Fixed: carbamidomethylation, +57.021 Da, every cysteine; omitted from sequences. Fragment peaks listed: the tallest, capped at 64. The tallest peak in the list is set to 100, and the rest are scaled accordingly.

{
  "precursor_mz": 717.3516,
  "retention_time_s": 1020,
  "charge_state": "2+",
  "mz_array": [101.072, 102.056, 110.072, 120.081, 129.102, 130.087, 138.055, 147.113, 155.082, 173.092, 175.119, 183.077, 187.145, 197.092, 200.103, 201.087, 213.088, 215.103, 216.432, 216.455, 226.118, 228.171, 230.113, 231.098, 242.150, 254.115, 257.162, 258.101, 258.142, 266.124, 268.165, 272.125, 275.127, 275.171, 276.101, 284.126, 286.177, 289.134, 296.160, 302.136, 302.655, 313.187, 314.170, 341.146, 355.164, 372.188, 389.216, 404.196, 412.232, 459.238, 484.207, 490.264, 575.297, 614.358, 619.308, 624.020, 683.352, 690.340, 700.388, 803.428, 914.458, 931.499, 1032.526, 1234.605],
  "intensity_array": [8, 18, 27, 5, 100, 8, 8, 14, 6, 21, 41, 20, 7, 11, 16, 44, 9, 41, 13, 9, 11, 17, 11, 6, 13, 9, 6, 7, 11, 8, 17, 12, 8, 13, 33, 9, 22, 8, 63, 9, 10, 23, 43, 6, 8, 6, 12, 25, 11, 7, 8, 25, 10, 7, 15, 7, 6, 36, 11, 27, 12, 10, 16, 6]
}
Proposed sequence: AQTENAMIYHQK
P(correct): 90%
PTMs: none; Chemical formula: C61H96N18O20S; Share of listed intensity explained: 26%; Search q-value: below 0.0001; Residues whose order the peaks leave open: A1-Q2, T3-I8
Peak identities: 101.07 = immonium Q; 102.06 = immonium E; 110.07 = immonium H; 129.10 = y1-H2O; 130.09 = y1-NH3; 147.11 = y1; 183.08 = b2-NH3; 200.10 = b2; 257.16 = y2-H2O; 258.14 = y2-NH3; 275.17 = y2; 284.13 = b3-NH3; 412.23 = y3; 575.30 = y4; 1234.61 = y10

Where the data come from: The sample was sourced from Echinococcus multilocularis. Experimental condition: material: metacestode vesicle tissue; method: nanoLC C18, Q Exactive, data-dependent label-free. The protease used was trypsin. Fragmentation type: HCD.